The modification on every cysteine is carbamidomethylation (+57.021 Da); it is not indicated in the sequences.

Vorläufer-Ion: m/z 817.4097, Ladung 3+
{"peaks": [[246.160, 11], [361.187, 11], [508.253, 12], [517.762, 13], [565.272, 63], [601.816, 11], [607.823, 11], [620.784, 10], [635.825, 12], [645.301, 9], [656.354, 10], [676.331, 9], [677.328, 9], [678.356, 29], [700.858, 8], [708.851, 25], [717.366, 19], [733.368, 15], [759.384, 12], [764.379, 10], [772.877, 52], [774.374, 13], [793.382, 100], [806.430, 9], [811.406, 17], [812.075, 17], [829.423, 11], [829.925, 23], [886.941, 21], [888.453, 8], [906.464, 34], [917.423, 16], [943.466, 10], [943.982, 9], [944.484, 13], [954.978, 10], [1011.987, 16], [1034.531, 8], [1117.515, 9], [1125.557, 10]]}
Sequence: LSNLDLKWETSEQIDLGFDAR, firm, 99%
Observed mass: 2449.207 Da
Ions assigned:
y2: 246.160
y3: 361.187
y4: 508.253
y9^2: 517.762
y5: 565.272
b11-NH3^2: 635.825
b6: 656.354
y12^2: 676.331
y6: 678.356
b12^2: 708.851
b13-NH3^2: 764.379
b13^2: 772.877
y7: 793.382
prec-H2O^3: 811.406
b14^2: 829.423
b15^2: 886.941
y8-H2O: 888.453
y8: 906.464
b16^2: 943.466
y17^2: 1011.987
y9: 1034.531
y19^2: 1125.557

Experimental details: Species of origin: Flavobacterium sp. F52. Recorded for this sample: strain: DSM2064 (UW101); material: whole cells; medium: minimal A medium with xyloglucan. Digestion of the proteins employed trypsin. Instrument used: Orbitrap Fusion.